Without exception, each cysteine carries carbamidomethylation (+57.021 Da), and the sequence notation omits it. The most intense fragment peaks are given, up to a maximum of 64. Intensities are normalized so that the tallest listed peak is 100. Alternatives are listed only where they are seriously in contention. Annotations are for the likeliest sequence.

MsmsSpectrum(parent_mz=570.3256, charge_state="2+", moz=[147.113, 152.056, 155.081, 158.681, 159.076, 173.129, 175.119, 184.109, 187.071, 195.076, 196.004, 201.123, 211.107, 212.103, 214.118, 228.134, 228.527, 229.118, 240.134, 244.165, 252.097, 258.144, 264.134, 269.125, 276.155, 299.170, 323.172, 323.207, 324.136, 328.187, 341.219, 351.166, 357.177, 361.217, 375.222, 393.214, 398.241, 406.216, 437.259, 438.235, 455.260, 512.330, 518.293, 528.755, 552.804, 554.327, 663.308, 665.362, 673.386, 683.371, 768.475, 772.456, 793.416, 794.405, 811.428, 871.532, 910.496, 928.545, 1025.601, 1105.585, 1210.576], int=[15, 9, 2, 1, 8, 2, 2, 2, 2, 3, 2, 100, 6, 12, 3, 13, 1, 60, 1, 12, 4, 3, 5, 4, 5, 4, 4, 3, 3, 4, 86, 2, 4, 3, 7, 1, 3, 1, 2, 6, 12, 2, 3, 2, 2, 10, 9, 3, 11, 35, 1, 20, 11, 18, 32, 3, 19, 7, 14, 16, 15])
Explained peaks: y7 (772.456); y1 (147.113); y10 (1025.601); b2 (212.103); y6 (673.386); y9 (928.545); y3 (375.222); y2 (276.155); b3-NH3 (252.097); b3 (269.125); y2-H2O (258.144); b2-NH3 (195.076); y8 (871.532); b4-NH3 (351.166); a2 (184.109)
Top hit: NPGVVNAIVEK (confident)
PTMs: none
Calculated mass: 1138.6346 Da
Precursor error: +1.8 ppm
Cleavages seen: 8 of 10
Protein: Probable dimethyladenosine transferase (E02H1.1, Q09522)
Residues: 35-45
Taxon: Caenorhabditis elegans
Measured neutral mass: 1138.637 Da
Order not fixed by the main ion series: N6-I8

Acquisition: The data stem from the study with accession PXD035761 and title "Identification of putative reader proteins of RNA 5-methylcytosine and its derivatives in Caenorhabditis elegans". The sample was obtained from Caenorhabditis elegans. Sample conditions: material: whole worm lysate, RNA bait pulldown; time: gravid adult; medium: NGM plates with E. coli HB101. For digestion, trypsin was used. Mass spectrometer used: Q Exactive. Note that fragments of known charge are reported as if singly charged.